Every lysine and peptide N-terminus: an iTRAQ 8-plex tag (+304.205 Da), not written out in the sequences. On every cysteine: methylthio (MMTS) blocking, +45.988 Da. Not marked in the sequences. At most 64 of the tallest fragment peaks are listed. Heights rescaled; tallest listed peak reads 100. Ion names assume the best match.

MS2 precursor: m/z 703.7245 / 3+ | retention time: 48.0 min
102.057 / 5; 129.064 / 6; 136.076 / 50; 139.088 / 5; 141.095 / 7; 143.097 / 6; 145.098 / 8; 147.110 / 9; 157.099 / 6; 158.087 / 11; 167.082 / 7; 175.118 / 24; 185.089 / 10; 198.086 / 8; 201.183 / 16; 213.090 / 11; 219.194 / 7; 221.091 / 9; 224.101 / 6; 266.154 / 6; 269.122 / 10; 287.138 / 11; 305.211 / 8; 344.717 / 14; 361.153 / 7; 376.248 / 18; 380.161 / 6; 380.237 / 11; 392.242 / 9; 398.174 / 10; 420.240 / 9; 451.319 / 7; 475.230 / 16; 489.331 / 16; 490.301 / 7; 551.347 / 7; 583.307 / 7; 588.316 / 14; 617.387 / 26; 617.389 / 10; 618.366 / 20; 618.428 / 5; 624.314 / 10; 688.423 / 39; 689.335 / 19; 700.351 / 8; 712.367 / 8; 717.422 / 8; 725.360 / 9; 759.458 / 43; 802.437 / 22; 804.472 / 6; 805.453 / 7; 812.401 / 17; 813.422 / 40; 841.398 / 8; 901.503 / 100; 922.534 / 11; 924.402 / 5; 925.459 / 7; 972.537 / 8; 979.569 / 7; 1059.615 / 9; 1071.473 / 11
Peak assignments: [(175.118, "y1+ +R"), (618.366, "y6+"), (717.422, "y7+ +V"), (804.472, "y8+ +S"), (901.503, "y9+ +P"), (972.537, "y10+ +A"), (376.248, "b1+ +A"), (489.331, "b2+ +L"), (617.389, "b3+ +Q"), (688.423, "b4+ +A"), (759.458, "b5+ +A"), (922.534, "b6+ +Y"), (979.569, "b7+ +G"), (129.064, "int. GA"), (167.082, "int. PS-H2O"), (185.089, "int. PS"), (221.091, "int. YG"), (136.076, "Y immonium"), (305.211, "whole tag")]
Proposed sequence: ALQAAYGASAPSVTSAALR [0.99]
Modifications: only the fixed ones
Formula: C85[13C]7H153N26[15N]O29
Mass error: -0.8 ppm
Precursor neutral mass: 2108.152 Da

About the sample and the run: Sample species: Homo sapiens. Conditions of this sample: strain: Calu-3; material: cells. The digest was prepared with trypsin. Run on TripleTOF 5600.